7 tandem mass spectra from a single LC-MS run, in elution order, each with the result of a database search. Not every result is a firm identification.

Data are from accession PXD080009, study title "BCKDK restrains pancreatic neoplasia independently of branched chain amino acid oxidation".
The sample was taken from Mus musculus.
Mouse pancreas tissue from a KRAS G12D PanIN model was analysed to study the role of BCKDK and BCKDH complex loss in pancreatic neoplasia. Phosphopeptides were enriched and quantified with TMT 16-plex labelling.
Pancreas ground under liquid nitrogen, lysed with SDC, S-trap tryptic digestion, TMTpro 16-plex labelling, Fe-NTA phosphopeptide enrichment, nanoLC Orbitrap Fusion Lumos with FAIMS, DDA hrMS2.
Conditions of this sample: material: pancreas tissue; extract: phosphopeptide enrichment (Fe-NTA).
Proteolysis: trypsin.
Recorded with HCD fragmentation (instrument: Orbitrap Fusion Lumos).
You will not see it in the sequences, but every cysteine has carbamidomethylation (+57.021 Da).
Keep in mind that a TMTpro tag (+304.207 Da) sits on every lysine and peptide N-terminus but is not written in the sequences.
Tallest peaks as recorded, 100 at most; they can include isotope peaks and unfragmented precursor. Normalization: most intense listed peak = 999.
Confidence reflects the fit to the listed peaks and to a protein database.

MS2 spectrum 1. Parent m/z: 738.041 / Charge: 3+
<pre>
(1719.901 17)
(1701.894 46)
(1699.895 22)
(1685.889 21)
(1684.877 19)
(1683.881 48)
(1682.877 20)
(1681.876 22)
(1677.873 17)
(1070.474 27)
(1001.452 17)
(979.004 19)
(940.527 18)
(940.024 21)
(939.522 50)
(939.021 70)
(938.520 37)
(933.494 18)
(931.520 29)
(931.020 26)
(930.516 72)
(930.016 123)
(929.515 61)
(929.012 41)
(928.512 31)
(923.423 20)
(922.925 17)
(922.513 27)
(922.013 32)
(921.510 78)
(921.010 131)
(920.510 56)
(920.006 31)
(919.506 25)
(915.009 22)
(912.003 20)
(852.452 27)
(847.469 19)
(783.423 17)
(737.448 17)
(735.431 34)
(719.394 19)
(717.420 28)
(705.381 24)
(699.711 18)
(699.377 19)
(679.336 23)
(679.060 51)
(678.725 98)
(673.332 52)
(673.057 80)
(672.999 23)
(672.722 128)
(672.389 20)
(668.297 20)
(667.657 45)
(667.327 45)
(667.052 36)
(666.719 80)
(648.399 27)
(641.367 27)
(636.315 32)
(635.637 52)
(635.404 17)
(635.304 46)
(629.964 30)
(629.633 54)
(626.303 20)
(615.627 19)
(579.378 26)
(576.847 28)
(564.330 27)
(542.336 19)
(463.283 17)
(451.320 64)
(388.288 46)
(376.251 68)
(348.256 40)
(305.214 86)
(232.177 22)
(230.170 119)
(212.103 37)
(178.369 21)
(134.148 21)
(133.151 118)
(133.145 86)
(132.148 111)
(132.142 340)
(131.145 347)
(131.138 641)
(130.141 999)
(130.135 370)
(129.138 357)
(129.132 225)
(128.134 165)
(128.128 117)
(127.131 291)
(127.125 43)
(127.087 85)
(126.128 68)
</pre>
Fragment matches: y1 (451.320), y2 (579.378), b1 (376.251), b2 (463.283), b3 (564.330), b5²⁺ (542.336), y3-H3PO4 (648.399), y4-H3PO4 (735.431), b6-H3PO4²⁺ (576.847), b7-H3PO4²⁺ (641.367), a1 (348.256), parent-H3PO4³⁺ (705.381), cleaved tag (305.214), reporter ion (126.128), reporter ion (127.125), reporter ion (127.131), reporter ion (128.128), reporter ion (128.134), reporter ion (129.132), reporter ion (129.138), reporter ion (130.135), reporter ion (130.141), reporter ion (131.138), reporter ion (131.145), reporter ion (132.142), reporter ion (132.148), reporter ion (133.145), reporter ion (133.151), reporter ion (134.148)
Ranking:
1. ASTSKS[Phospho]ESS[Phospho]QK	highly likely
Bonds covered: 6 of 10
Source protein: Small ribosomal subunit protein eS6 (Rps6, P62754)
Protein positions: 239-249

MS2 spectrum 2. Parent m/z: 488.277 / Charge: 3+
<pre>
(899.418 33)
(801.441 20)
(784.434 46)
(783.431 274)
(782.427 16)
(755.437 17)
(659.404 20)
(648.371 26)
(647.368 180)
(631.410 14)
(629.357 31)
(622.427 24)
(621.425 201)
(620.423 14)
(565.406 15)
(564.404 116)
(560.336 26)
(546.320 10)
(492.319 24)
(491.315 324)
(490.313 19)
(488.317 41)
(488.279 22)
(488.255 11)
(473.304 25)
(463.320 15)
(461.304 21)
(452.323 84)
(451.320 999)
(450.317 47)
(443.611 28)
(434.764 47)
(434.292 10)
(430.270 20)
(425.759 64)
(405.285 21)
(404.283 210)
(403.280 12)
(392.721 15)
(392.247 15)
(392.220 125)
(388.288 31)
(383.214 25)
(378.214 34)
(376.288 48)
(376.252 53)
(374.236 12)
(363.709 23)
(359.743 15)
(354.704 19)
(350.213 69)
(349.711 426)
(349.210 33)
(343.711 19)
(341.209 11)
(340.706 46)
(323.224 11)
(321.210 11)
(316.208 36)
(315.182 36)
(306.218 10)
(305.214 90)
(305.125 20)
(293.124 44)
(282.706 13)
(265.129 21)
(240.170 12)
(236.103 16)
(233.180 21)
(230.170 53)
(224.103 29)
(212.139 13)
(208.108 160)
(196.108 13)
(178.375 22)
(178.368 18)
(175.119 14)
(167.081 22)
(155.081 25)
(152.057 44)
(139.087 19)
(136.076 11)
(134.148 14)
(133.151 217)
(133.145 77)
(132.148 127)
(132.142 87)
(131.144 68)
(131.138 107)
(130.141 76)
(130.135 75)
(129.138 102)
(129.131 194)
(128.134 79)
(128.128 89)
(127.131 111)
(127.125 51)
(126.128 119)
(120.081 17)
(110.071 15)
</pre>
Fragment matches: y1 (451.320), y2 (564.404), y2²⁺ (282.706), y3 (621.425), y4²⁺ (359.743), b1 (404.283), b2 (491.315), b6 (899.418), y1-NH3 (434.292), b2-H2O (473.304), b3-H2O (560.336), b4-H3PO4 (647.368), b6-H3PO4 (801.441), a1 (376.288), a2 (463.320), parent³⁺ (488.279), int. PG (155.081), cleaved tag (305.214), reporter ion (126.128), reporter ion (127.125), reporter ion (127.131), reporter ion (128.128), reporter ion (128.134), reporter ion (129.131), reporter ion (129.138), reporter ion (130.135), reporter ion (130.141), reporter ion (131.138), reporter ion (131.144), reporter ion (132.142), reporter ion (132.148), reporter ion (133.145), reporter ion (133.151), reporter ion (134.148), cleaved tag M+1 (306.218), b1 M+1 (405.285), y1 M+1 (452.323), b2 M+1 (492.319), y2 M+1 (565.406), y3 M+1 (622.427), b4-H3PO4 M+1 (648.371)
Ranking:
1. VSSS[Phospho]PGIK	more likely than not
2. VSS[Phospho]SPGIK	less likely
Source protein: ETS-related transcription factor Elf-1 (Elf1, Q60775)
Protein positions: 331-338

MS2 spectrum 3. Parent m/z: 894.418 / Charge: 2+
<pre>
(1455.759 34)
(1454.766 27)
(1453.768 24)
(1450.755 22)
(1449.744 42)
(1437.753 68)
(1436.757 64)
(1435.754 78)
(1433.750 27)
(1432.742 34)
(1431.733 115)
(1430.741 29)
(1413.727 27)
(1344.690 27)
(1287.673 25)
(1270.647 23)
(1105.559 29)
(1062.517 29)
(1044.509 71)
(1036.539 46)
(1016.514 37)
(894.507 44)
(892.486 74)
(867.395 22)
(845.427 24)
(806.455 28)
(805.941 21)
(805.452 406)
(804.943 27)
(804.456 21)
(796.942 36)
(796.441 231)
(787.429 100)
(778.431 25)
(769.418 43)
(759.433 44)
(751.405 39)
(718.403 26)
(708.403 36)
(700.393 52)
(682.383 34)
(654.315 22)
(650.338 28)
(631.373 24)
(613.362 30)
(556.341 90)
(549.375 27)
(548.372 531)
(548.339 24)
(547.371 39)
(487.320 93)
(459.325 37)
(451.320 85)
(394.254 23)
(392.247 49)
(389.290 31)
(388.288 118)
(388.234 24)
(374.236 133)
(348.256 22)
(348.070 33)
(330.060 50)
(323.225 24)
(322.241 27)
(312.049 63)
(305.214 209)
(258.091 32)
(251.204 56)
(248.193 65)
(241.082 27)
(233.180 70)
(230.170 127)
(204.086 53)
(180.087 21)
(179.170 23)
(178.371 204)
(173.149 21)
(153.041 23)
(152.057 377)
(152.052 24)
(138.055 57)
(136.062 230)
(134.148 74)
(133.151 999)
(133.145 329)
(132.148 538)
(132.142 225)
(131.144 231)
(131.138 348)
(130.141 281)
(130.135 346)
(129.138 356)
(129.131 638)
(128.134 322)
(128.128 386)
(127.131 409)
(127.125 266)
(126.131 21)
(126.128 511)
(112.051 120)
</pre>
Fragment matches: y1 (451.320), y2 (548.372), y3 (708.403), y4 (805.452), y5 (892.486), y7 (1036.539), y8-H3PO4 (1105.559), b2-H3PO4 (487.320), b3-H3PO4 (654.315), parent-H3PO4²⁺ (845.427), cleaved tag (305.214), reporter ion (126.128), reporter ion (126.131), reporter ion (127.125), reporter ion (127.131), reporter ion (128.128), reporter ion (128.134), reporter ion (129.131), reporter ion (129.138), reporter ion (130.135), reporter ion (130.141), reporter ion (131.138), reporter ion (131.144), reporter ion (132.142), reporter ion (132.148), reporter ion (133.145), reporter ion (133.151), reporter ion (134.148), y2 M+1 (549.375), y4 M+1 (806.455)
Ranking:
1. S[Phospho]LS[Phospho]GSSPCPK	about even
2. S[Phospho]LSGSS[Phospho]PCPK	less likely
3. S[Phospho]LSGS[Phospho]SPCPK	less likely
Source protein: Serine/arginine repetitive matrix protein 2 (Srrm2, Q8BTI8)
Protein positions: 773-782

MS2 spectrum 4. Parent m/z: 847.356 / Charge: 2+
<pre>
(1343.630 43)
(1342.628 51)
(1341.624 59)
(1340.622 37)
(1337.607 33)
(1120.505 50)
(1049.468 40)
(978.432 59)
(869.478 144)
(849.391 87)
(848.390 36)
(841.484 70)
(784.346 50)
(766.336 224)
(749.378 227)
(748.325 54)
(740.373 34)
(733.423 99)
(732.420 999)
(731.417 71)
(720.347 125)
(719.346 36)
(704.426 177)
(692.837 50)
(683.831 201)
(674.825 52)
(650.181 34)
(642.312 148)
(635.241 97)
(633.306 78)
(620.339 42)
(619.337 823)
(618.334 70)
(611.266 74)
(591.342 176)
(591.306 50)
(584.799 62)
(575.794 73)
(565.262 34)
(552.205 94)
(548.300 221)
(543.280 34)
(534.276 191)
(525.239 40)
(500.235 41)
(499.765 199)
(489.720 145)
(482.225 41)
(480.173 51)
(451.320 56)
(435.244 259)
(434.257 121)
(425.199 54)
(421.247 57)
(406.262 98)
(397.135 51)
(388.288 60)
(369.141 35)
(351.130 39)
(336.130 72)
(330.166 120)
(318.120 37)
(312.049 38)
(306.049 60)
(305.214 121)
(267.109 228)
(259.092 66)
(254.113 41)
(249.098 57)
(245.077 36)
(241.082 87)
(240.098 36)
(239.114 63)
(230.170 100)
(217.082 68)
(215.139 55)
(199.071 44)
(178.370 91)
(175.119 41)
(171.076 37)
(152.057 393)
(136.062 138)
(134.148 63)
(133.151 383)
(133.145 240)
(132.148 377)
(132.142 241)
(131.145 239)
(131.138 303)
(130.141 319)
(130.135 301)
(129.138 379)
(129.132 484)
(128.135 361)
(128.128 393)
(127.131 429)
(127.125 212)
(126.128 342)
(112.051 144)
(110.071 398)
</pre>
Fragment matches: b1 (434.257), b2 (548.300), b3 (619.337), b4 (732.420), b5 (869.478), b5²⁺ (435.244), b6²⁺ (499.765), y2-H3PO4 (215.139), y3-H3PO4 (330.166), b7-H3PO4²⁺ (534.276), b8-H3PO4²⁺ (584.799), b9-H3PO4²⁺ (642.312), a1 (406.262), a3 (591.342), a4 (704.426), a5 (841.484), int. TD-H2O (199.071), int. TD (217.082), int. HE-CO (239.114), int. HE-H2O (249.098), int. HE (267.109), imm H (110.071), cleaved tag (305.214), reporter ion (126.128), reporter ion (127.125), reporter ion (127.131), reporter ion (128.128), reporter ion (128.135), reporter ion (129.132), reporter ion (129.138), reporter ion (130.135), reporter ion (130.141), reporter ion (131.138), reporter ion (131.145), reporter ion (132.142), reporter ion (132.148), reporter ion (133.145), reporter ion (133.151), reporter ion (134.148), b3 M+1 (620.339), b4 M+1 (733.423)
Ranking:
1. ENAIHES[Phospho]TDT[Phospho]L	more likely than not
2. ENAIHEST[Phospho]DT[Phospho]L	less likely
Source protein: P2Y purinoceptor 14 (P2ry14, Q9ESG6)
Protein positions: 328-338

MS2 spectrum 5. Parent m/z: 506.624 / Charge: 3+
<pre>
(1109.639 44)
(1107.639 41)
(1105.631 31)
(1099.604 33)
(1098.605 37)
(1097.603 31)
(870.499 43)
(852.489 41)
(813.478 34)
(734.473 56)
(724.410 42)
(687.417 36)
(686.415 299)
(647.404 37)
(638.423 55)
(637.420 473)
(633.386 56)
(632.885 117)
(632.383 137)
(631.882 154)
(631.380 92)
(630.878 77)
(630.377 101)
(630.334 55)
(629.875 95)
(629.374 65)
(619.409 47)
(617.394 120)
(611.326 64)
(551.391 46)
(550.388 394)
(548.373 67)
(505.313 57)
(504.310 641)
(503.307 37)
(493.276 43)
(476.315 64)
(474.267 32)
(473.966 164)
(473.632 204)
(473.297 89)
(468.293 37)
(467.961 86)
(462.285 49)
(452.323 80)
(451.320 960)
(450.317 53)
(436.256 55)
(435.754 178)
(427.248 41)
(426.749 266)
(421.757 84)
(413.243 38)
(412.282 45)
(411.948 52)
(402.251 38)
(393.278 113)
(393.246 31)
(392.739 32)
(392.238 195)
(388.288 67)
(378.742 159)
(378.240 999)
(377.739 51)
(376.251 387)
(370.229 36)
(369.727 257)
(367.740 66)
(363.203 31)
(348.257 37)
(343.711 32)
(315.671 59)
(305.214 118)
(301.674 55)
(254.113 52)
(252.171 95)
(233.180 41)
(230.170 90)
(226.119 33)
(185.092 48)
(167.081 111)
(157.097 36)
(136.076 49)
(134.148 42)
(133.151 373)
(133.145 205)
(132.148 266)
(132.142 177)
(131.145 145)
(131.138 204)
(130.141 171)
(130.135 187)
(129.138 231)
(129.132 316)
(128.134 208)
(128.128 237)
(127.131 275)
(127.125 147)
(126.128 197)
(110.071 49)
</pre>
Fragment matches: y1 (451.320), y2 (550.388), y3 (637.420), y4 (734.473), y4²⁺ (367.740), b1 (376.251), b2 (504.310), b3 (617.394), y3-H2O (619.409), y5-H3PO4²⁺ (402.251), b4-H3PO4 (686.415), b6-H3PO4 (870.499), a1 (348.257), a2 (476.315), int. PS-CO (157.097), int. PS-H2O (167.081), int. PS (185.092), cleaved tag (305.214), reporter ion (126.128), reporter ion (127.125), reporter ion (127.131), reporter ion (128.128), reporter ion (128.134), reporter ion (129.132), reporter ion (129.138), reporter ion (130.135), reporter ion (130.141), reporter ion (131.138), reporter ion (131.145), reporter ion (132.142), reporter ion (132.148), reporter ion (133.145), reporter ion (133.151), reporter ion (134.148), y1 M+1 (452.323), b2 M+1 (505.313), y2 M+1 (551.391), y3 M+1 (638.423), b4-H3PO4 M+1 (687.417)
Ranking:
1. AQLS[Phospho]PSVK	almost certain
Bonds covered: 7 of 7
Source protein: Biorientation of chromosomes in cell division protein 1-like 1 (Bod1l, E9Q6J5)
Protein positions: 2997-3004

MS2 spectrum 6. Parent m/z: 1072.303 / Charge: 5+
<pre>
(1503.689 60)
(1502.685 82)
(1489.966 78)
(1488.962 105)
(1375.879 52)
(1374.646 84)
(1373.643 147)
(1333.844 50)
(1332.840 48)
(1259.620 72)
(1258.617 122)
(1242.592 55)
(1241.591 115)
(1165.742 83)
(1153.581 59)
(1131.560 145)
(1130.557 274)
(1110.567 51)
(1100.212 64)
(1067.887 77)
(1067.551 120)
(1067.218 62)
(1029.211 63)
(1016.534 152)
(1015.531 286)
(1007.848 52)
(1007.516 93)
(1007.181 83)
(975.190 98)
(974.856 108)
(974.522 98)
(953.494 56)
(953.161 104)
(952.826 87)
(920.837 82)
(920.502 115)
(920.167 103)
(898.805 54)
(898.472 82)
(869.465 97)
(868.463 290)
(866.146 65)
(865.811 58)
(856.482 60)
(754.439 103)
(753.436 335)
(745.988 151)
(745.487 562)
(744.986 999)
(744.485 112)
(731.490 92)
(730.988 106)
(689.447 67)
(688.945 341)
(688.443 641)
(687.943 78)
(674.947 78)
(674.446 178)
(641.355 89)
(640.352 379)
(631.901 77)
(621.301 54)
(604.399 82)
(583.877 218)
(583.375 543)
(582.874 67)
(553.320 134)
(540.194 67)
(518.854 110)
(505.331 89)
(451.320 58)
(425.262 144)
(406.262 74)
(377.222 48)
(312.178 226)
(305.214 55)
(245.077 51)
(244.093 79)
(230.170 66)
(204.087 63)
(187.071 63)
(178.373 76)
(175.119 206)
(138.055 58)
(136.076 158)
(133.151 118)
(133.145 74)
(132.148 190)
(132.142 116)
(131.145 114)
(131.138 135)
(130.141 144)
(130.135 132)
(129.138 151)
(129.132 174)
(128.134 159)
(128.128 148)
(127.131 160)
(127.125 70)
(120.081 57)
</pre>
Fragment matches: y1 (175.119), y2 (312.178), y3 (425.262), y4 (553.320), y5 (640.352), y6 (753.436), y6²⁺ (377.222), y7 (868.463), y8 (1015.531), y9 (1130.557), y10 (1258.617), y11 (1373.643), y12 (1502.685), b1 (406.262), b2 (505.331), b3 (604.399), b4²⁺ (518.854), b5 (1165.742), b5²⁺ (583.375), b6²⁺ (631.901), b7 (1375.879), b7²⁺ (688.443), b8 (1488.962), b8²⁺ (744.986), b18³⁺ (898.472), b19³⁺ (952.826), b20³⁺ (1007.181), y10-NH3 (1241.591), y10-NH3²⁺ (621.301), int. EG (187.071), int. DQ (244.093), int. DE (245.077), int. PPDDD (540.194), imm F (120.081), imm Y (136.076), cleaved tag (305.214), reporter ion (127.125), reporter ion (127.131), reporter ion (128.128), reporter ion (128.134), reporter ion (129.132), reporter ion (129.138), reporter ion (130.135), reporter ion (130.141), reporter ion (131.138), reporter ion (131.145), reporter ion (132.142), reporter ion (132.148), reporter ion (133.145), reporter ion (133.151), b5²⁺ M+1 (583.877), y5 M+1 (641.355), b7²⁺ M+1 (688.945), b7²⁺ M+2 (689.447), b8²⁺ M+1 (745.487), b8²⁺ M+2 (745.988), y6 M+1 (754.439), y7 M+1 (869.465), b18³⁺ M+1 (898.805), b19³⁺ M+1 (953.161), b19³⁺ M+2 (953.494), b20³⁺ M+1 (1007.516), b20³⁺ M+2 (1007.848), y8 M+1 (1016.534), y9 M+1 (1131.560), y10-NH3 M+1 (1242.592), y10 M+1 (1259.620), y11 M+1 (1374.646), b8 M+1 (1489.966), y12 M+1 (1503.689)
Ranking:
1. TVVKEPLLPPDDDT[Phospho]RDNVYYYDEEGGGEEDQDFDLSQLHR	about even
2. TVVKEPLLPPDDDTRDNVYYY[Phospho]DEEGGGEEDQDFDLSQLHR	less likely
3. TVVKEPLLPPDDDTRDNVYY[Phospho]YDEEGGGEEDQDFDLSQLHR	less likely
4. TVVKEPLLPPDDDTRDNVY[Phospho]YYDEEGGGEEDQDFDLSQLHR	less likely
Source protein: Cadherin-1 (Cdh1, P09803)
Protein positions: 737-776

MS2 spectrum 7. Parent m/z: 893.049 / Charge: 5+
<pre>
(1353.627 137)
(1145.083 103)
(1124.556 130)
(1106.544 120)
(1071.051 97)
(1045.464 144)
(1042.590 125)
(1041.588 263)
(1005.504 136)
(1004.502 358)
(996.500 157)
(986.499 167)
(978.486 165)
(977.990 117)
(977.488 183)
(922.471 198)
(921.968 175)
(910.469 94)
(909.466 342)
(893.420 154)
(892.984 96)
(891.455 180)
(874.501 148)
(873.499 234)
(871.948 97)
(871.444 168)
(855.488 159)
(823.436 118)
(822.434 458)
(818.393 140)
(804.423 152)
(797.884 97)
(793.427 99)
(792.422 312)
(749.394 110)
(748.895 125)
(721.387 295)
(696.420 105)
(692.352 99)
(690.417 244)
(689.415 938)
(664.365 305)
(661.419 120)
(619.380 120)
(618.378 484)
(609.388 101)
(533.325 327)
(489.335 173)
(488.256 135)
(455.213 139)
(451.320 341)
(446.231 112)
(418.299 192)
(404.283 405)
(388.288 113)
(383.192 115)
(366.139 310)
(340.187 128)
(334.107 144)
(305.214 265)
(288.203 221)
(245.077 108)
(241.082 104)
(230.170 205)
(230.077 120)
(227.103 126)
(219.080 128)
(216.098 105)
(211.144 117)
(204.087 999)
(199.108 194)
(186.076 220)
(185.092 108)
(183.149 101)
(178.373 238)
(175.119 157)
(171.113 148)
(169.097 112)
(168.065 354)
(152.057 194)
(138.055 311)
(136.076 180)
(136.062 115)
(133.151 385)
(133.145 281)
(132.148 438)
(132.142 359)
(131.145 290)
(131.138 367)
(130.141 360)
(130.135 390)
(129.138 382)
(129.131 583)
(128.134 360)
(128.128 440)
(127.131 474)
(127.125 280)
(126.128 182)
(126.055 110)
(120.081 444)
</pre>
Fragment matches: y1 (175.119), y2 (288.203), y6 (792.422), y8 (1004.502), y13²⁺ (797.884), b1 (418.299), b2 (489.335), b3 (618.378), b4 (689.415), b6 (873.499), b8 (1041.588), y8-H2O (986.499), y13-H3PO4²⁺ (748.895), y16-H3PO4²⁺ (871.444), y17-H3PO4²⁺ (921.968), y20-H3PO4²⁺ (1071.051), b6-H2O (855.488), a4 (661.419), int. PLE (340.187), int. PTPS (383.192), int. PLED (455.213), imm F (120.081), cleaved tag (305.214), reporter ion (126.128), reporter ion (127.125), reporter ion (127.131), reporter ion (128.128), reporter ion (128.134), reporter ion (129.131), reporter ion (129.138), reporter ion (130.135), reporter ion (130.141), reporter ion (131.138), reporter ion (131.145), reporter ion (132.142), reporter ion (132.148), reporter ion (133.145), reporter ion (133.151), b3 M+1 (619.380), b4 M+1 (690.417), y13-H3PO4²⁺ M+1 (749.394), y6 M+1 (793.427), y16-H3PO4²⁺ M+1 (871.948), b6 M+1 (874.501), y17-H3PO4²⁺ M+1 (922.471), y8 M+1 (1005.504), b8 M+1 (1042.590)
Ranking:
1. LAEAPSPAPTPSPTPLEDFGLQTSASPGRLS[Phospho]PDFVEELR	highly likely
Bonds covered: 11 of 38